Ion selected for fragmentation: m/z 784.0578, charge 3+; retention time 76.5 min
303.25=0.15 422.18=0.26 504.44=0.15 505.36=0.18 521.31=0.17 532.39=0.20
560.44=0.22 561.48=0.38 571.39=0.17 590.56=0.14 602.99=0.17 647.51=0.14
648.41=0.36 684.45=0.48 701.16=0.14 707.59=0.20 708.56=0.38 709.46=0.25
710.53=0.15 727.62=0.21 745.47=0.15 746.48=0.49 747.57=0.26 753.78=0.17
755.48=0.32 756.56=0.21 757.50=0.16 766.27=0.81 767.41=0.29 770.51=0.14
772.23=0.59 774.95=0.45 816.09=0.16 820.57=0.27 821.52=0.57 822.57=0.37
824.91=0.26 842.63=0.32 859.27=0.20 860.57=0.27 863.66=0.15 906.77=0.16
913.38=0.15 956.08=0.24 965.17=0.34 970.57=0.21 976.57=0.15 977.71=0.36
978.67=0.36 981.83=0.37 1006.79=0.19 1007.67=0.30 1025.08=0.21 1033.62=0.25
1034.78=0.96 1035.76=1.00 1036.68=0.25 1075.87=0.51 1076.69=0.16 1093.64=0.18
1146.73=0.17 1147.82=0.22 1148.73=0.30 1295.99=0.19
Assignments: 422.18: y3 | 521.31: y4 | 684.45: y5 | 755.48: y6 | 842.63: y7 | 913.38: y8 | 970.57: y9 | 602.99: y11++ | 981.83: y18++ | 1025.08: y19++ | 1075.87: y20++ | 863.66: b8 | 976.57: b9 | 1146.73: b11 | 647.51: b12++ | 965.17: b19++ | 504.44: y4-NH3 | 906.77: b18-H2O++ | 956.08: b19-H2O++ | 1093.64: b21-H2O++
Putative peptide: SLTSPDYVLAVFSGASAYVM(ox)QK
Probability: 99%
Formula: C106H164N24O34S; Calculated monoisotopic mass: 2349.1562 Da; Precursor error: -2.0 ppm; Bonds covered: 14 of 21; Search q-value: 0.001; Species: Clostridioides difficile; Order not shown by the fragments: S1-L2, P5-V8, A10-V11, M20-K22

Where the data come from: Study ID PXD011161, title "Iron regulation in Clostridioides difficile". The specimen is from Clostridioides difficile 050-P50-2011. The sample: material: cells (cytoplasmic proteome); genotype: wild type; treatment: low iron; dose: 0.2 µM iron; time: exponential growth phase; medium: Clostridium difficile minimal medium (CDMM). Protein cleavage by trypsin. MS2 spectra: CID, acquired on LTQ Orbitrap Elite. Expect fragment mass errors of up to 0.5 m/z.